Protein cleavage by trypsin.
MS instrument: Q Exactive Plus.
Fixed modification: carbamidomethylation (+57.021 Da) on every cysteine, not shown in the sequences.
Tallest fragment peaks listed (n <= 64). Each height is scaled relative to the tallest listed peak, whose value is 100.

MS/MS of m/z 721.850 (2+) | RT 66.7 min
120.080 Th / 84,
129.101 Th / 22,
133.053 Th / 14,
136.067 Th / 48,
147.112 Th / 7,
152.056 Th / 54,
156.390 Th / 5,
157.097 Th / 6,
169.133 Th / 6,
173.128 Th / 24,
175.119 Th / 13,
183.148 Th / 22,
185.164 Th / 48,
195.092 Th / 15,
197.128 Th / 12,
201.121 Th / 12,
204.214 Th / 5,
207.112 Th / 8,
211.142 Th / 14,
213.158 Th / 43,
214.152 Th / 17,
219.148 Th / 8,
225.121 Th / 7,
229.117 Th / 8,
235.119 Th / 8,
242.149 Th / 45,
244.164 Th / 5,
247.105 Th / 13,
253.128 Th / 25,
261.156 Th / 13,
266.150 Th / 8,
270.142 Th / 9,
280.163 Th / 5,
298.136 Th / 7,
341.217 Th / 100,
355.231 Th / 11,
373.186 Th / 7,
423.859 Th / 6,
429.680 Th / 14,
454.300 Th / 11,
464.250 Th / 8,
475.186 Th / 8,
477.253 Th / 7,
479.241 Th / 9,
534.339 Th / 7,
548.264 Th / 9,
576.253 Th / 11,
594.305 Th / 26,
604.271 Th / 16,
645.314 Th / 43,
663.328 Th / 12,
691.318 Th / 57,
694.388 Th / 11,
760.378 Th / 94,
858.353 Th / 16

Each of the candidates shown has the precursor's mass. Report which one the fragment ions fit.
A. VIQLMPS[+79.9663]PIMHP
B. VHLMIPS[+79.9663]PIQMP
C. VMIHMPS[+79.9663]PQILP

Candidate A. Tally of matched b and y ions: 7 for A, 0 for B and 0 for C.

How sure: 0.99
Peak labels: b3 (341.217), y7-H3PO4 (760.378), a2 (185.164), b2 (213.158), y5 (594.305), y2 (253.128), y7 (858.353), y7++ (429.680), y6-H3PO4 (663.328), int(IQL) (355.231), b4 (454.300), y4-H2O (479.241), y2-H2O (235.119), int(QLM) (373.186)